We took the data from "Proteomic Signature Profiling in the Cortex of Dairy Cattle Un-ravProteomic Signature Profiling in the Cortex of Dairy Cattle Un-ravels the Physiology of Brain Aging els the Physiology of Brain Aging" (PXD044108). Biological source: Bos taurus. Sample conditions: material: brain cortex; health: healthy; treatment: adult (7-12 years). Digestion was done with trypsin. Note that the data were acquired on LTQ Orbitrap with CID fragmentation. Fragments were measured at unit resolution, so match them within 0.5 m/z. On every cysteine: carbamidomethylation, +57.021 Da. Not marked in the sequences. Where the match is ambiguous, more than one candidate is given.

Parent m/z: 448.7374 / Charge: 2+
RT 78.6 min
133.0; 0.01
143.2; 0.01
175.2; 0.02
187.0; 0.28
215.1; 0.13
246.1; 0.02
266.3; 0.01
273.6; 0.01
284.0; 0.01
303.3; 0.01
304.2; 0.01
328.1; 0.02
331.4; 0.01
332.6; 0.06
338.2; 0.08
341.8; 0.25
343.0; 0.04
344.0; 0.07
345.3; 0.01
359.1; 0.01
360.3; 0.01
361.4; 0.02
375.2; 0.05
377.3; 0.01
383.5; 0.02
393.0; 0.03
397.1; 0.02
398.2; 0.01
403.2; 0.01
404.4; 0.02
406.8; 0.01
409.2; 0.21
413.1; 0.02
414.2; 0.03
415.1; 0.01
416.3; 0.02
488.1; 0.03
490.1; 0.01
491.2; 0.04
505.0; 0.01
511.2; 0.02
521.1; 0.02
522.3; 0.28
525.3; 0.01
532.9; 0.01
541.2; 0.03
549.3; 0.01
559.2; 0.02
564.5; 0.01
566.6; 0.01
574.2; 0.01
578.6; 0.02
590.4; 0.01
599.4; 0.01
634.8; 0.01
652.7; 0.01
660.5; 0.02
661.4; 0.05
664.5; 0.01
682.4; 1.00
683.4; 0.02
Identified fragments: y(5) 682.4; a(2) 187.0; y(4) 522.3; y(5) 2+ 341.8; y(3) 409.2; b(2) 215.1; y(2) 338.2; b(3) 375.2; b(5)-H2O 541.2; b(4) 488.1; b(5) 559.2; y(1) 175.2; y(5) isotope 683.4
What it could be:
  TLCIAYR (weak, 50%)
  TICIAYR (weak, 50%)
Neutral mass: 895.460 Da